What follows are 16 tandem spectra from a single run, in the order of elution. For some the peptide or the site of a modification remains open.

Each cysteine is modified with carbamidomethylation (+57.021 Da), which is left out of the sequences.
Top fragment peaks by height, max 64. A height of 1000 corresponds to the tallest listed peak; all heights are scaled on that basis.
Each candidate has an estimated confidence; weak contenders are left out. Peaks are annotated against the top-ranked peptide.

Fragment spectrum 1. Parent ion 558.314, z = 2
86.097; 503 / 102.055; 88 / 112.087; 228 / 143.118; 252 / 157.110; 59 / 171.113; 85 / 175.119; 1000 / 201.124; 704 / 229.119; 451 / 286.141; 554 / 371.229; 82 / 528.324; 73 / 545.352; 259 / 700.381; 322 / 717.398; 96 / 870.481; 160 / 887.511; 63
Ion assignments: 175.119 [y1 +R], 545.352 [y4 +TIR], 717.398 [y6 +GD], 887.511 [y8 +GI], 229.119 [b2 +VE], 286.141 [b3 +G], 157.110 [y1-H2O], 528.324 [y4-NH3], 700.381 [y6-NH3], 870.481 [y8-NH3], 201.124 [a2], 143.118 [int GI-CO], 171.113 [int GI], 86.097 [imm(L/I)], 102.055 [imm(E)], 112.087 [imm(R-NH3)]
Rank 1: VEGIGDTIRR
Confidence in the match: 99%

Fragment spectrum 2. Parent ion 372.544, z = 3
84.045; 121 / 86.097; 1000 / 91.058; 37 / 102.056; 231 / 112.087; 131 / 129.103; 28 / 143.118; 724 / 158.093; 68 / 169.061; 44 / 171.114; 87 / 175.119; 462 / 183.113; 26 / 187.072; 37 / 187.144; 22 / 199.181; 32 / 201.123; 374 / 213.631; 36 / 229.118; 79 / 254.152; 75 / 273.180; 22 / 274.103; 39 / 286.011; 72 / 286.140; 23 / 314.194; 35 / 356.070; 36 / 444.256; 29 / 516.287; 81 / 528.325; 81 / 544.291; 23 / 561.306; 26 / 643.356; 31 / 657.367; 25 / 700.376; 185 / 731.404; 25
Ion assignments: 175.119 [y1 +R], 273.180 [y4²⁺ +TIR], 444.256 [y8²⁺], 229.118 [b2 +VE], 286.140 [b3 +G], 158.093 [y1-NH3], 314.194 [y2-NH3], 528.325 [y4-NH3], 643.356 [y5-NH3], 700.376 [y6-NH3], 201.123 [a2], 143.118 [int GI-CO], 169.061 [int EG-H2O], 171.114 [int GI], 187.072 [int EG], 274.103 [int GDT], 84.045 [imm(E-H2O)], 86.097 [imm(L/I)], 102.056 [imm(E)], 112.087 [imm(R-NH3)]
Rank 1: VEGIGDTIRR
Confidence in the match: 90%

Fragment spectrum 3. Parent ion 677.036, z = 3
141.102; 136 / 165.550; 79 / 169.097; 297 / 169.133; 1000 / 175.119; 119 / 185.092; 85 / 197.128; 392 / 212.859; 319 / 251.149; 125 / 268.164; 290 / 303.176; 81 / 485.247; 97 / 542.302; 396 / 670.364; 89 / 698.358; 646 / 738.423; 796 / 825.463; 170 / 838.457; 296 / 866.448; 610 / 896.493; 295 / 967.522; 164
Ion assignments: 175.119 [y1 +R], 303.176 [y3 +AG], 542.302 [y6 +PAA], 738.423 [y8 +PV], 825.463 [y9 +S], 896.493 [y10 +A], 967.522 [y11 +A], 485.247 [b5], 698.358 [b8 +AAA], 866.448 [b10 +PA], 670.364 [a8], 838.457 [a10], 141.102 [int AP-CO], 169.097 [int AP], 169.133 [int PV-CO], 185.092 [int SP], 197.128 [int PV], 268.164 [int APV]
Rank 1: RAAADAAAPAPVAASPVPAAAGR
Confidence in the match: 90%

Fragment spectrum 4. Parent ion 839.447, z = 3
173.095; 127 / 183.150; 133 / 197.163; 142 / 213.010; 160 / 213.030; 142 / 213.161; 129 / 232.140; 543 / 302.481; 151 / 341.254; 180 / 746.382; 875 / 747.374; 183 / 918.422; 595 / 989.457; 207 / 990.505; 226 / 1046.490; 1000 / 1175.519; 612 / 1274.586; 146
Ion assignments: 232.140 [y2 +GR], 746.382 [y7], 918.422 [y9 +GD], 989.457 [y10 +A], 1046.490 [y11 +G], 1175.519 [y12 +E], 1274.586 [y13 +V], 341.254 [b3 +KVI], 213.161 [int VI]
Rank 1: KVIITKDETTIVEGAGDSGQIEGR
Confidence in the match: 90%

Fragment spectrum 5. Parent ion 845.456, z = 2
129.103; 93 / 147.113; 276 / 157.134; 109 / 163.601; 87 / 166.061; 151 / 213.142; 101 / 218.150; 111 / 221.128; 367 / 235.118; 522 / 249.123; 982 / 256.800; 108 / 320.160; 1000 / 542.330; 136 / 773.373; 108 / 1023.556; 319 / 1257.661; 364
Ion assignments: 147.113 [y1 +K], 218.150 [y2 +A], 542.330 [y6], 1023.556 [y13], 1257.661 [y15 +PH], 249.123 [b2 +TF], 320.160 [b3 +A], 129.103 [y1-H2O], 221.128 [a2], 235.118 [int PH]
Rank 1: TFAIPHGGGGPGVGPVAAK
Confidence in the match: 90%
Source protein: Glycine dehydrogenase (decarboxylating) (gcvP, A0A147EZP8); Location: 715-733

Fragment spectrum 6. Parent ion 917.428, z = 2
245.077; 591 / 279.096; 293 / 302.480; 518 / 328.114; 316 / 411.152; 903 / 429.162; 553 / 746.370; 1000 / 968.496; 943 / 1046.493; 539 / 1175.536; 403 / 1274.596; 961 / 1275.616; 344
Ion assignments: 746.370 [y7], 1046.493 [y11], 1175.536 [y12 +E], 1274.596 [y13 +V], 245.077 [b2 +DE], 328.114 [b3-H2O], 429.162 [b4-H2O]
Rank 1: DETTIVEGAGDSGQIEGR
Confidence in the match: 90%

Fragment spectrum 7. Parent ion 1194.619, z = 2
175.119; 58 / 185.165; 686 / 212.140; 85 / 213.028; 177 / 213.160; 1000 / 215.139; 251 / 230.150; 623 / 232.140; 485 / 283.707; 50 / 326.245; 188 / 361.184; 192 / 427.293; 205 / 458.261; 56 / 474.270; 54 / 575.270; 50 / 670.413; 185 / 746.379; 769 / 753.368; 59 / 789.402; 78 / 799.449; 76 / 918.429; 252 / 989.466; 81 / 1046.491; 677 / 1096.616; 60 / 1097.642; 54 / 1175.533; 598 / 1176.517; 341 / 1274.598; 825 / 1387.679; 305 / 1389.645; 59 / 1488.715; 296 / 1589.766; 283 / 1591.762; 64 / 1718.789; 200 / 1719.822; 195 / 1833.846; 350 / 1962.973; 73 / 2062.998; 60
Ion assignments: 175.119 [y1 +R], 232.140 [y2 +G], 361.184 [y3 +E], 474.270 [y4 +I], 746.379 [y7 +SGQ], 918.429 [y9 +GD], 989.466 [y10 +A], 1046.491 [y11 +G], 1175.533 [y12 +E], 1274.598 [y13 +V], 1387.679 [y14 +I], 1488.715 [y15 +T], 1589.766 [y16 +T], 1833.846 [y18 +DE], 2062.998 [y20 +TK], 213.160 [b2 +VI], 326.245 [b3 +I], 427.293 [b4 +T], 670.413 [b6 +KD], 799.449 [b7 +E], 1096.616 [b10-H2O], 185.165 [a2], 212.140 [int TK-H2O], 215.139 [int IT], 230.150 [int TK], 458.261 [int ITKD]
Rank 1: VIITKDETTIVEGAGDSGQIEGR
Confidence in the match: 99%

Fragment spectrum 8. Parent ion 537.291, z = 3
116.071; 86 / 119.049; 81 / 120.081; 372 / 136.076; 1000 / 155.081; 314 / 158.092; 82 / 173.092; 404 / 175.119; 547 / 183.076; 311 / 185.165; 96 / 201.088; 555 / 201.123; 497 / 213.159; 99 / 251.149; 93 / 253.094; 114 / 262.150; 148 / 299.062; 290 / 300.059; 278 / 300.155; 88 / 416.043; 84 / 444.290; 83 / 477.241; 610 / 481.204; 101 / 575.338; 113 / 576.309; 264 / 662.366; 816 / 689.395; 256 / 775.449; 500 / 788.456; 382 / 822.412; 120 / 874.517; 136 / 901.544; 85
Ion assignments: 175.119 [y1 +R], 477.241 [y5], 576.309 [y6 +V], 689.395 [y7 +L], 788.456 [y8 +V], 901.544 [y9 +I], 158.092 [y1-NH3], 201.123 [a2], 481.204 [int DIDH]
Rank 1: VEDIDHIVLVGGSTR
Confidence in the match: 90%
Probable co-eluting peptide: EAVISMGIVR [z=2] - 201.088 [b2], 300.155 [b3], 444.290 [y4], 662.366 [y6], 775.449 [y7], 874.517 [y8]

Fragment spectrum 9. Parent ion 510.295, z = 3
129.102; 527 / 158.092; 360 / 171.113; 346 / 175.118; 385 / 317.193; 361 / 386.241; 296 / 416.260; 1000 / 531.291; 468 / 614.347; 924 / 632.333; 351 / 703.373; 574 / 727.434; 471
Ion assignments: 175.118 [y1 +R], 317.193 [y3 +AA], 416.260 [y4 +V], 531.291 [y5 +D], 632.333 [y6 +T], 703.373 [y7 +A], 386.241 [b4], 614.347 [b6 +DI], 727.434 [b7 +L], 158.092 [y1-NH3], 171.113 [int VA]
Rank 1: SGKLDILVATDVAAR
Confidence in the match: 99%
Source protein: ATP-dependent RNA helicase DeaD (deaD, A0A4Y3QRU7); Location: 306-320

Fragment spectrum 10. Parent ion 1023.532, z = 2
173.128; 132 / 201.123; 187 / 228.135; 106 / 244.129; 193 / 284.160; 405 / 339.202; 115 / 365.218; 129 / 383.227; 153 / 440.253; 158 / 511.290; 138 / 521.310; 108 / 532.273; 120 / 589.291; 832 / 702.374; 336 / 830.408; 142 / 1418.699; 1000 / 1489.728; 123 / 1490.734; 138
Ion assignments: 532.273 [y6], 589.291 [y7 +G], 702.374 [y8 +I], 1418.699 [y15], 1489.728 [y16 +A], 244.129 [b3 +GVS], 339.202 [b4-H2O], 440.253 [b5-H2O], 173.128 [int SL-CO], 201.123 [int SL], 1490.734 [y16 13C]
Rank 1: GVSLTVAPGTTTCVIGPSGSGK
Confidence in the match: 90%

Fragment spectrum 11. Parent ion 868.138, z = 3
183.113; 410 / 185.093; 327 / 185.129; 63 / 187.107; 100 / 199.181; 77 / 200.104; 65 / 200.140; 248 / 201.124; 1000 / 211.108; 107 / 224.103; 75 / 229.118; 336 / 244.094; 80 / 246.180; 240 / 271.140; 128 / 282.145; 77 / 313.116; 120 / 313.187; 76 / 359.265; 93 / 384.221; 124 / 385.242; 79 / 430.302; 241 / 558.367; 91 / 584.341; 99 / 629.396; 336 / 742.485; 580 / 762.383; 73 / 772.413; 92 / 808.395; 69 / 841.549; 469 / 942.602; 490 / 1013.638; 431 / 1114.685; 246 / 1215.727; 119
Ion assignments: 246.180 [y2 +VK], 359.265 [y3 +L], 430.302 [y4 +A], 558.367 [y5 +Q], 629.396 [y6 +A], 742.485 [y7 +L], 841.549 [y8 +V], 942.602 [y9 +T], 1013.638 [y10 +A], 1114.685 [y11 +T], 1215.727 [y12 +T], 229.118 [b2 +EV], 772.413 [b7], 211.108 [b2-H2O], 282.145 [b3-H2O], 201.124 [a2], 185.129 [int LA], 200.104 [int AQ], 200.140 [int AK], 244.094 [int AGD], 271.140 [int AQA], 313.187 [int LAQ], 384.221 [int LAQA], 385.242 [int ATVL]
Rank 1: EVAKKTDDVAGDGTTTATVLAQALVK
Confidence in the match: 99%

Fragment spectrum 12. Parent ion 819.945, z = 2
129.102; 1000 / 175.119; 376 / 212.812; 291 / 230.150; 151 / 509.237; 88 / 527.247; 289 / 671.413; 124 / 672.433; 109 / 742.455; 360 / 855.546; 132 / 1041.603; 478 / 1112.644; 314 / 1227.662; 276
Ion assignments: 175.119 [y1 +R], 671.413 [y6], 742.455 [y7 +A], 855.546 [y8 +I], 1041.603 [y10 +GE], 1112.644 [y11 +A], 1227.662 [y12 +D], 527.247 [b5], 509.237 [b5-H2O], 230.150 [int TK]
Rank 1: (-17.03)-QATKDAGEIAGLNVLR
Confidence in the match: 90%

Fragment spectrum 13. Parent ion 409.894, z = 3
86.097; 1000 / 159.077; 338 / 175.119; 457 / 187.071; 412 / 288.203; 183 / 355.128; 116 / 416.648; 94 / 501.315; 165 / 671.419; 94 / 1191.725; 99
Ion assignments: 175.119 [y1 +R], 288.203 [y2 +L], 501.315 [y4 +NV], 671.419 [y6 +GL], 187.071 [b2 +DA], 355.128 [b4-H2O], 159.077 [a2], 86.097 [imm(L/I)]
Rank 1: DAGEIAGLNVLR
Confidence in the match: 90%

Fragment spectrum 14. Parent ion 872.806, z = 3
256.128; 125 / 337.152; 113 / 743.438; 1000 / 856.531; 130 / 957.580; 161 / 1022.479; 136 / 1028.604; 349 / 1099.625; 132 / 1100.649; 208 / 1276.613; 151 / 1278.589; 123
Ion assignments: 743.438 [y7], 856.531 [y8 +I], 957.580 [y9 +T], 1028.604 [y10 +A], 1099.625 [y11 +A], 1276.613 [b12], 256.128 [int PSA]
Rank 1: SLRDVGYETPSAIQAATIPTLLSGR
Confidence in the match: 90%

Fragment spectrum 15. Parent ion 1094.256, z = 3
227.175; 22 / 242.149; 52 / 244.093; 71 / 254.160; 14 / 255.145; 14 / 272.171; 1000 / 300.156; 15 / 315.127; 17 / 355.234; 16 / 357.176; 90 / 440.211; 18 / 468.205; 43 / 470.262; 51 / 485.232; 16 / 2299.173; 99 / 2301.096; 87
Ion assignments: 272.171 [y2 +PR], 227.175 [b2 +LL], 355.234 [b3 +Q], 470.262 [b4 +D], 254.160 [y2-H2O], 255.145 [y2-NH3], 242.149 [int LQ], 244.093 [int QD], 357.176 [int LQD]
Rank 1: LLQDAGLPAGVVNVFTTSTSGAVSEPIIRDPR
Confidence in the match: 60%

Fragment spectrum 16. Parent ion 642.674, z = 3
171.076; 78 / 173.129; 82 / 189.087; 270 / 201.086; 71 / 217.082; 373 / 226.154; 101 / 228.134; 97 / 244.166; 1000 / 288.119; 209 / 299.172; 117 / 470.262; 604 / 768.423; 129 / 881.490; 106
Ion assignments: 244.166 [y2 +PK], 470.262 [y4 +PE], 768.423 [y7 +NAL], 217.082 [b2 +SE], 288.119 [b3 +A], 226.154 [y2-H2O], 189.087 [a2], 201.086 [int EA], 228.134 [int LN], 299.172 [int LNA]
Rank 1: SEAESLLDTVLNALPEPK
Confidence in the match: 90%

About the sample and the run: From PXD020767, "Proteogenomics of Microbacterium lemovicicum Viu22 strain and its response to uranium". The sample was prepared from Microbacterium sp. LEw-1055. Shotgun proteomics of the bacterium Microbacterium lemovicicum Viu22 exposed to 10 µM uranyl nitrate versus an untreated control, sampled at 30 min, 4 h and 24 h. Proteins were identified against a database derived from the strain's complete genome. Sample details: strain: Viu22. The digest was prepared with trypsin. Instrument of acquisition: Q Exactive HF.